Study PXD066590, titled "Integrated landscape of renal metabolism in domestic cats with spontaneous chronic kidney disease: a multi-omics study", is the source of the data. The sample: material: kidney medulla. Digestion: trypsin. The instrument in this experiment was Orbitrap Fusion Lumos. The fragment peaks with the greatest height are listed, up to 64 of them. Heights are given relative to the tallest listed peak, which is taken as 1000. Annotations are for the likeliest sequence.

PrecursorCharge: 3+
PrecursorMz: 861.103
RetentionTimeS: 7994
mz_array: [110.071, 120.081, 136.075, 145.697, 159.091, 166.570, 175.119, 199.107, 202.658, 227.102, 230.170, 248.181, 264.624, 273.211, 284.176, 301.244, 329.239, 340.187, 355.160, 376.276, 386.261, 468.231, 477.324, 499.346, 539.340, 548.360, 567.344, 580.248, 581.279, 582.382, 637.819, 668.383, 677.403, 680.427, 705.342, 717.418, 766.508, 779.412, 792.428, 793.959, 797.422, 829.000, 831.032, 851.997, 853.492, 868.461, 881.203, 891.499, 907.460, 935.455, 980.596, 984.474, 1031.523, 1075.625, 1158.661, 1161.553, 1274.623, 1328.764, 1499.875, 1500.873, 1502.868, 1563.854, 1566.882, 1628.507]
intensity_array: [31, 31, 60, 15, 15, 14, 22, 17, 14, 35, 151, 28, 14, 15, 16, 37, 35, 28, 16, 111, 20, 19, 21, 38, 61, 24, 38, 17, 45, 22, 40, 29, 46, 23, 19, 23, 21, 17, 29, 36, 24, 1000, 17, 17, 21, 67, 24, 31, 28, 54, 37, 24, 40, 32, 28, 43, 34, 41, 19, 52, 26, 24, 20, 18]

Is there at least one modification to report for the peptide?
Yes, specifically a TMT 6/10/11-plex tag on K18.

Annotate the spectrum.
376.276 = y1+ +K(tmt), 539.340 = y2+ +Y, 668.383 = y3+ +E, 797.422 = y4+ +E, 868.461 = y5+ +A, 1031.523 = y6+ +Y, 935.455 = b7+, 468.231 = b7++, 1161.553 = b9+ +PE, 581.279 = b9++, 1274.623 = b10+ +L, 637.819 = b10++, 779.412 = y4-H2O+, 907.460 = a7+, 340.187 = PEL internal, 110.071 = imm H, 120.081 = imm F, 136.075 = imm Y, 230.170 = intact tag

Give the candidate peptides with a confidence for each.
RHPYFYAPELLYYAEEYK(tmt)
Confidence: almost certain

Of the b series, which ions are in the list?
b7, b9 and b10.

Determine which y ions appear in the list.
y1, y2, y3, y4, y5 and y6.

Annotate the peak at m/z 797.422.
The annotation at m/z 797.422 is y4+, which stands for the last 4 residues (EEYK), charge 1+.

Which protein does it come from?
Albumin (ALB, P49064), residues 169 to 186.